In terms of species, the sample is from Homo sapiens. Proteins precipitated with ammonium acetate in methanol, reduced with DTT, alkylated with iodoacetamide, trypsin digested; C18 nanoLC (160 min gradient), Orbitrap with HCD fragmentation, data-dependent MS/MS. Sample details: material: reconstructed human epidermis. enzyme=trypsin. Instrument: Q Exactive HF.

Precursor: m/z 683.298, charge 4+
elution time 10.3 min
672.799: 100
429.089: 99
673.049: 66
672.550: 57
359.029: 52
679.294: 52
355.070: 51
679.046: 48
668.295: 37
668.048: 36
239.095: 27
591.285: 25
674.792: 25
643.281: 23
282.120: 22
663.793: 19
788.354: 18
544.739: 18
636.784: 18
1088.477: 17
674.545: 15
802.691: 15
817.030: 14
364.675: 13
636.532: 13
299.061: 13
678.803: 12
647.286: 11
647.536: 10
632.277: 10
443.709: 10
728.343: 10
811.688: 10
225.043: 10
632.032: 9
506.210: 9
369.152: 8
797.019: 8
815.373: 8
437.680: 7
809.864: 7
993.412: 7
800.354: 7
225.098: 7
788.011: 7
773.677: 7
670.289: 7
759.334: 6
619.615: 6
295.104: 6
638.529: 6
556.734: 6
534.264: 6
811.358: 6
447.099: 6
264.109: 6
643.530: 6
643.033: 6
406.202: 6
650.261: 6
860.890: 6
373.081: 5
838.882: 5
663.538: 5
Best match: SGHSGSHHSHTTSQGR(+0.98)SDASHGQSGSR
How sure: high, 90%
Other contenders: SGHSGSHHSHTTSQ(+0.98)GRSDASHGQSGSR (very low, 5%)
Positional isomers that this scan does not fully resolve.
PTMs: citrullination on R16
Matched intensity: 32%
Cleavages seen: 15 of 26
Protein match: Filaggrin (FLG, P20930)
Species: Homo sapiens
Residues the ladder does not order: S1-G2, G5-H7, H8-S9, S13-R16, S17-D18, S24-R27
Assignments (top candidate):
b3-H2O	264.109
b3	282.120
y7++	364.675
b4	369.152
y4	406.202
b9++	437.680
y9++	443.709
b10++	506.210
y5	534.264
y11++	544.739
b11++	556.734
y6	591.285
y18+++	619.615
y13-NH3++	643.281
y25++++	647.286
y25++++ iso1	647.536
b7	650.261
precursor-H2O++++	678.803
precursor-NH3++++	679.046
precursor-NH3++++ iso1	679.294
y7	728.343
y15++	759.334
y23+++	788.011
y16++	809.864
y8	815.373
y24+++	817.030
b10-H2O	993.412
y11	1088.477